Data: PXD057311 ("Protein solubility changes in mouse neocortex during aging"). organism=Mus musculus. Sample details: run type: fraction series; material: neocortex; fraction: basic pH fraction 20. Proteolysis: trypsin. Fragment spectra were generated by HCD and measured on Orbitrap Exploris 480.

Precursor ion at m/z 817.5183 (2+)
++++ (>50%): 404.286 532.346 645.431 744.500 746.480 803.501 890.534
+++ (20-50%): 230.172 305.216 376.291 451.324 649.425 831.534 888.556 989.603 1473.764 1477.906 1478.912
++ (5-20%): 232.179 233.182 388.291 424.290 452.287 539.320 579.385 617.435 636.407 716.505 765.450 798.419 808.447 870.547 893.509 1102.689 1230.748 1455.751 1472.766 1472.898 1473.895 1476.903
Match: [TMTpro]-VQLVSGPPTK[TMTpro]
Confidence in the match: near certain
Not ruled out: none in contention
Modifications: a TMTpro tag on the N-terminus and a TMTpro tag on K10
Chemical formula: C62[13C]14H130N14[15N]4O20
Calculated mass: 1633.0060 Da
From protein: Structural maintenance of chromosomes flexible hinge domain-containing protein 1 (Smchd1, Q6P5D8)
Position in protein: 1248-1257
Assignments:
ion	m/z
y4	746.480
y6	890.534
b2	532.346
b3	645.431
b1	404.286
y5	803.501
b4	744.500
y1	451.324
tag ion	305.216
y3	649.425
a1	376.291
b6	888.556
b5	831.534
y7	989.603
a3	617.435
b6-H2O	870.547
y9	1230.748
a4	716.505
y8	1102.689